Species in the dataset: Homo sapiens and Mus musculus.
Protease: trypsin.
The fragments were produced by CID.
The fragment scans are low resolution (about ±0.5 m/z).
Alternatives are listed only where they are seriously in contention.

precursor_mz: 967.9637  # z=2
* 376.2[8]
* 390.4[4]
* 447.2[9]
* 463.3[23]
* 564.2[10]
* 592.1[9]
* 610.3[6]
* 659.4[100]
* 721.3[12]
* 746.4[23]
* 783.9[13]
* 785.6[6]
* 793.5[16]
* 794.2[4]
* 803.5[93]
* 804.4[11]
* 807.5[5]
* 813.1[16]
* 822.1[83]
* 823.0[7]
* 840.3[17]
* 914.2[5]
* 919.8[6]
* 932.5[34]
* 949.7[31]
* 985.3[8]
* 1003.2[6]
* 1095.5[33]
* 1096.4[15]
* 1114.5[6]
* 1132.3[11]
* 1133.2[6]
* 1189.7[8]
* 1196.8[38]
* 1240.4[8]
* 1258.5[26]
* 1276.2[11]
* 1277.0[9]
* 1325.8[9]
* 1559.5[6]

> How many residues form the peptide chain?
15 residues in total.

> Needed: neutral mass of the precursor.
Computed: 1933.913 Da. Method: (m/z − 1.00728) × 2.

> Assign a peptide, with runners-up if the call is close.
EYGPYETYEGSPVSK[TMT6plex], 99%

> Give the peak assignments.
376.2,y1
463.3,y2
659.4,y4
746.4,y5
803.5,y6
932.5,y7
1095.5,y8
1196.8,y9
1325.8,y10
793.5,y12^2+
822.1,y13^2+
447.2,b4
610.3,b5
840.3,b7
1003.2,b8
1132.3,b9
1559.5,b14
785.6,y6-H2O
813.1,y13-H2O^2+
592.1,b5-H2O
721.3,b6-H2O
985.3,b8-H2O
1114.5,b9-H2O
1258.5,b11-H2O
804.4,y6 isotope
1096.4,y8 isotope
1133.2,b9 isotope

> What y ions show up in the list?
y1, y2, y4, y5, y6, y7, y8, y9, y10, y12 and y13.

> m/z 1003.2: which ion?
m/z: 1003.2 | Ion: b8 | Description: the first 8 residues (EYGPYETY), charge 1+